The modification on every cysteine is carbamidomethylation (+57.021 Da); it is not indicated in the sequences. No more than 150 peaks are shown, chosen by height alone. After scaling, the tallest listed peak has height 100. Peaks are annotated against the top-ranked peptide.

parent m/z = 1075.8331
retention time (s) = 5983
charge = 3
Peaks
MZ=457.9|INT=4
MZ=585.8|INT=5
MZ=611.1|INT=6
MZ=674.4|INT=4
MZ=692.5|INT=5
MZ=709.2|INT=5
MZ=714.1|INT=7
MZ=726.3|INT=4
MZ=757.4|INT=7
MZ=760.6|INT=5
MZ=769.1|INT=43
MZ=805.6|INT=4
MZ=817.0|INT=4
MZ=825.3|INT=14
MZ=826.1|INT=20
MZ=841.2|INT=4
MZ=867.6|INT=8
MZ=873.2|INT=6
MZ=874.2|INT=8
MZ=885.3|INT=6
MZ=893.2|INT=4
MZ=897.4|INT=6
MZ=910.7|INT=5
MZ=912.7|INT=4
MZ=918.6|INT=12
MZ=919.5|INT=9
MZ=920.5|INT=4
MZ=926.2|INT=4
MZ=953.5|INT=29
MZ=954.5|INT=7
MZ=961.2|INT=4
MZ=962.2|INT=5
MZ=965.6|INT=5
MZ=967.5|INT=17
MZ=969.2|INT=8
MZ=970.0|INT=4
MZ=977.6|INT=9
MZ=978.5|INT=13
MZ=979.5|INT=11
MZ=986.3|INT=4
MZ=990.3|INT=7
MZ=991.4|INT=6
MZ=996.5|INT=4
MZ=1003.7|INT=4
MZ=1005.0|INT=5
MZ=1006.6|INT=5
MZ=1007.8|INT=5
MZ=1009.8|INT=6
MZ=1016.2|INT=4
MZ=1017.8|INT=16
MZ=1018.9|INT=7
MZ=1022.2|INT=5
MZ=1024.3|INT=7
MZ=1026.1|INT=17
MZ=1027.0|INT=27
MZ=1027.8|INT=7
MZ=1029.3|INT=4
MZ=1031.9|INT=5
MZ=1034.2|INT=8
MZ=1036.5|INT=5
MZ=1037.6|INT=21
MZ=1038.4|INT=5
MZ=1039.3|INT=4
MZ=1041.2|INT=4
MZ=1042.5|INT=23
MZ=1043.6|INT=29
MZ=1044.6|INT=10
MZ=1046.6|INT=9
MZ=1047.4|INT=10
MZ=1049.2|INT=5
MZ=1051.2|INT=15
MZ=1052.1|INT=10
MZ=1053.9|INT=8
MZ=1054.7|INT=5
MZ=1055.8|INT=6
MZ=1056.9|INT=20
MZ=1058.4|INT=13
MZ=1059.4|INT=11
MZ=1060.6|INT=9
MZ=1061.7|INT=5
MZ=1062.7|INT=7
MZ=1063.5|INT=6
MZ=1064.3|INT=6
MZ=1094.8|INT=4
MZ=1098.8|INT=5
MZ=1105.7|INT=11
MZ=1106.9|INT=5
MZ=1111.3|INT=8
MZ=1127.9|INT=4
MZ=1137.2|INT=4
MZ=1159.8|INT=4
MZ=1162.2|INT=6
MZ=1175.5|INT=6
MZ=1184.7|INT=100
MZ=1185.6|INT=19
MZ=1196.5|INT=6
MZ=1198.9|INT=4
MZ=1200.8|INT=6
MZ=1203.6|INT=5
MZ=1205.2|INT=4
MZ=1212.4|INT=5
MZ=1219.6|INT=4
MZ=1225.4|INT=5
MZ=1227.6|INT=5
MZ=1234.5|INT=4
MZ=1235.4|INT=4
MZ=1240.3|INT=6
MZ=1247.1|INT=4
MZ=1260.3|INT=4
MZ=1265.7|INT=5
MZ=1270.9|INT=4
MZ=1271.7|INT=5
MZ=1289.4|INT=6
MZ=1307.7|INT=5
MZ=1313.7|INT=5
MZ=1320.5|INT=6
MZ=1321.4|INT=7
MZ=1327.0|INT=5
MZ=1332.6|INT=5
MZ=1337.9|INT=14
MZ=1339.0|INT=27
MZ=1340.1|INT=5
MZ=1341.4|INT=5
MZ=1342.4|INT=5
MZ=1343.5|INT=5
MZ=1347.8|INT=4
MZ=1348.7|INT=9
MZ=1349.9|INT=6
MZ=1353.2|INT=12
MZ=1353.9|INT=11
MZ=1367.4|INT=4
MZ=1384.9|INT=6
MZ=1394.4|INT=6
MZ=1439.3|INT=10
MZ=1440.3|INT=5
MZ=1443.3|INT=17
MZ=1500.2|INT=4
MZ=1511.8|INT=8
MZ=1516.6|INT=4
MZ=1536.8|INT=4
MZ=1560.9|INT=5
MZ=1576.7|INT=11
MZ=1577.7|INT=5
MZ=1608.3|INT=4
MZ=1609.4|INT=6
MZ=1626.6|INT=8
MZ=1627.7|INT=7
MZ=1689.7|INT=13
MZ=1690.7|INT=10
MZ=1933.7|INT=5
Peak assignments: 757.4 -> y8; 953.5 -> y10; 1536.8 -> y17; 769.1 -> y17^2; 825.3 -> y18^2; 1105.7 -> y23^2; 1289.4 -> b10; 1576.7 -> b13; 1689.7 -> b14; 1043.6 -> parent-H3PO4^3; 954.5 -> y10 M+1; 1577.7 -> b13 M+1; 1690.7 -> b14 M+1
ID: NYS(+79.97)PTEMICISSLLPEGGDGAPVTANGGLPK
Match confidence: favoured
Also possible: NY(+79.97)SPTEMICISSLLPEGGDGAPVTANGGLPK - outside chance; NYSPT(+79.97)EMICISSLLPEGGDGAPVTANGGLPK - outside chance
Too few site-determining ions to place the modification firmly.
Source protein: P-selectin glycoprotein ligand 1 (Selplg, Q62170)
Organism: Mus musculus
Precursor neutral mass: 3224.477 Da

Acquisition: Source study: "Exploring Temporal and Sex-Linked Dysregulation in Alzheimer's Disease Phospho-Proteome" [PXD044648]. The sample analysed here came from Mus musculus. Global hippocampal phosphoproteome profiling of the 5XFAD familial Alzheimer's disease mouse model versus wild-type mice across three ages (three, six and nine months) with equal numbers of males and females. These runs belong to the nine-month time point. Sample conditions: material: hippocampus; time: 9 months of age; extract: TiO2-enriched phosphopeptides. Proteins were proteolysed with trypsin. Acquisition details: instrument LTQ Orbitrap Elite, fragmentation CID. Fragment tolerance: 0.5 m/z.